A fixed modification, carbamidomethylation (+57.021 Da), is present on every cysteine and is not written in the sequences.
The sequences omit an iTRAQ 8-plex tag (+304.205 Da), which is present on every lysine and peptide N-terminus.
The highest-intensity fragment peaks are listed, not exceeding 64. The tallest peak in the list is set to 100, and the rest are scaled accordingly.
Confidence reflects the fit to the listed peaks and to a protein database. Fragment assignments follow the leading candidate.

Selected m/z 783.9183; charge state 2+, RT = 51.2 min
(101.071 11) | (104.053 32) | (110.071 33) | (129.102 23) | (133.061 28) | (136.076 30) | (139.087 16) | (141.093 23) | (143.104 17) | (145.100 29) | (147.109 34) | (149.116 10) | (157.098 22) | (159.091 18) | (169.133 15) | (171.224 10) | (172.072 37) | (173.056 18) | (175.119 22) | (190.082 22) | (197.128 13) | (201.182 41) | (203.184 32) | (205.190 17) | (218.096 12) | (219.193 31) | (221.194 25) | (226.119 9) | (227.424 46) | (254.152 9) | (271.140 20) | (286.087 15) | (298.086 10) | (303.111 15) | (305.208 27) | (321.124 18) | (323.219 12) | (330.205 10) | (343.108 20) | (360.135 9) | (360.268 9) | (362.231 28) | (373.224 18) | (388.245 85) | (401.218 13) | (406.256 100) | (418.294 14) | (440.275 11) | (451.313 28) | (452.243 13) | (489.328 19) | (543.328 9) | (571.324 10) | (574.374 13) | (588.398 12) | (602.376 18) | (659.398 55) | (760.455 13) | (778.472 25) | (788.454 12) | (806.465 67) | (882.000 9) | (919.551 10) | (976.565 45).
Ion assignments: b1 406.256 | b5 806.465 | b4 659.398 | b7 976.565 | y2-18 172.072 | imm. M 104.053 | y1 133.061 | intact tag 305.208 | a5 778.472 | y2 190.082 | VGN internal 271.140 | y2-17 173.056 | y3 321.124 | b3 602.376 | y3-18 303.111 | PVGF internal 401.218 | a3 574.374 | b5-18 788.454 | b6 919.551
Best candidate: TPVGFIGVGNMGN (confident, 99%)
Calculated monoisotopic mass: 1565.8179 Da | Mass error: +2.7 ppm | Matched intensity: 39% | Backbone bonds with an ion: 9 of 12 | Protein match: 3-hydroxyisobutyrate dehydrogenase, mitochondrial (HIBADH, A0A452E7X5) | Position in protein: 40-52 | Organism: Capra hircus | Specificity: one end was not made by the enzyme | Order taken from the database: P2-V3, V8-N10

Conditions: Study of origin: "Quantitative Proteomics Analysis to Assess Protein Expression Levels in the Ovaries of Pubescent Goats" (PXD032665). The biological source of the sample is Capra hircus. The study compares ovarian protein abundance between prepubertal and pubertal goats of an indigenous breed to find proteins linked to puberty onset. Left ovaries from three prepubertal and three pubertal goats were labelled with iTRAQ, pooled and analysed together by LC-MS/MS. Experimental condition: strain: Anhui white goat; material: ovary; itraq mix: prepubertal and pubertal ovaries. Proteolytic enzyme: trypsin. The measurements were made on Q Exactive HF.